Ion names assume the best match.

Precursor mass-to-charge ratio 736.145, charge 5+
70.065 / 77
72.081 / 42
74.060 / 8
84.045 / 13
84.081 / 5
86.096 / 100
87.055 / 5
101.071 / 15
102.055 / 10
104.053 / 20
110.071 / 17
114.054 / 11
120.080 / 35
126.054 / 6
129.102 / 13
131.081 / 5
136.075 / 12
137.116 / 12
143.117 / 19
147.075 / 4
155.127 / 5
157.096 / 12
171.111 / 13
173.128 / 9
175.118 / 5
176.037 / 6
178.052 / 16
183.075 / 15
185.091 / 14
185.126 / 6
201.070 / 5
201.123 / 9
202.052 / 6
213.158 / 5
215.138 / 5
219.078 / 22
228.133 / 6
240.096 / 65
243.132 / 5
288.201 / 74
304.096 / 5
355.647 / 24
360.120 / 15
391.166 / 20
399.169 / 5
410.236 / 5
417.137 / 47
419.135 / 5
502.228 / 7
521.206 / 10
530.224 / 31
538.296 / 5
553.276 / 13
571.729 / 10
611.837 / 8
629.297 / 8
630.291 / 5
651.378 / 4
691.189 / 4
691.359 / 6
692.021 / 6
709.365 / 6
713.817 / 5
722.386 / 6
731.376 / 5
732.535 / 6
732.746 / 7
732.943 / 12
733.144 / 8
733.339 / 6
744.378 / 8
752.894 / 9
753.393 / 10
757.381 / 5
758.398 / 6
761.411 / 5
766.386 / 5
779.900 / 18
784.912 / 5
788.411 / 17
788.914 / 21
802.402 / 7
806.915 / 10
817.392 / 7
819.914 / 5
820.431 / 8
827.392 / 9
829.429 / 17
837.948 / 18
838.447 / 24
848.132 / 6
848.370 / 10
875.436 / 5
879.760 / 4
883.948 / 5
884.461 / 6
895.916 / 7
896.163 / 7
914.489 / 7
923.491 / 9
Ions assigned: y1 175.118, y2 288.201, y6 761.411, y10++ 611.837, y14++ 806.915, y18+++ 709.365, b2 185.091, b6++ 355.647, b7++ 391.166, b9++ 521.206, b10++ 571.729, y6-NH3 744.378, a2 157.096, precursor-H2O^5 732.535, immonium P 70.065, immonium T 74.060, immonium E-H2O 84.045, immonium K-NH3 84.081, immonium L/I 86.096, immonium Q 101.071, immonium E 102.055, immonium M 104.053, immonium H 110.071, immonium F 120.080, immonium Y 136.075
Putative IDs:
1. PSQMEHAMETMMFTFHKFAGDKGYLTKEDLR (90%)
Molecular formula: C162H246N42O48S4; Precursor neutral mass: 3675.689 Da; Order not fixed by the main ion series: P1-S2, Q3-H6, M8-E9, M11-F13, T14-K17, F18-D21, K22-L25, T26-D29

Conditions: Species: Homo sapiens. Sample details: strain: U2OS; material: cells; method: SILAC labelling, Q Exactive. Protease used: trypsin. The spectra were recorded with HCD fragmentation.